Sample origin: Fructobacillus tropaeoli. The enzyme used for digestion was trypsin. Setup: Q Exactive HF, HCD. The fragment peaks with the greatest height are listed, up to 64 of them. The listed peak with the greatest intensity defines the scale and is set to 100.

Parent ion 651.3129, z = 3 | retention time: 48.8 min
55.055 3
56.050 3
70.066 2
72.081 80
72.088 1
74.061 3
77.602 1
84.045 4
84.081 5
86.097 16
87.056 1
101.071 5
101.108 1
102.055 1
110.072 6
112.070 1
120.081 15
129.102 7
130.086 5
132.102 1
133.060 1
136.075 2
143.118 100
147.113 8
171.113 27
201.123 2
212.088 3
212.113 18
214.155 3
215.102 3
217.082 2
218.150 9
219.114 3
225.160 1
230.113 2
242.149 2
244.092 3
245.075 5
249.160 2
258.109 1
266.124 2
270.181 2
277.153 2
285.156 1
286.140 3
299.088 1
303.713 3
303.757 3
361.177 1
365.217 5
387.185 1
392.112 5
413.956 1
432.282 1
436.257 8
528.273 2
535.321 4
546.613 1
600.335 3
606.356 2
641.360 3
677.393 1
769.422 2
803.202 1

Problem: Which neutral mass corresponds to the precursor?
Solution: Mass (neutral) 1950.917 Da, computed as (m/z − 1.00728) × 3.

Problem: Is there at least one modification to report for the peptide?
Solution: Yes, this peptide carries oxidation on M5.

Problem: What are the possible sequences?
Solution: AVDEM[+15.9949]VHQSFDAAVAFAK
Reliability: 99%
Also possible: -

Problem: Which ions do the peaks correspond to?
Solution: V immonium 72.08, y1++ 74.06, E-H2O immonium 84.05, K-NH3 immonium 84.08, Q immonium 101.07, K immonium 101.11, E immonium 102.06, H immonium 110.07, F immonium 120.08, y1-H2O 129.10, y1-NH3 130.09, a2 143.12, y1 147.11, b2 171.11, y2-NH3 201.12, internal VD 215.10, internal DE-CO 217.08, y2 218.15, internal AF 219.11, internal AAV 242.15, internal DE 245.08, internal DAA 258.11, internal HQ 266.12, b3 286.14, y3 365.22, internal DEM[+15.9949] 392.11, y4 436.26, y5 535.32, y6 606.36, y7 677.39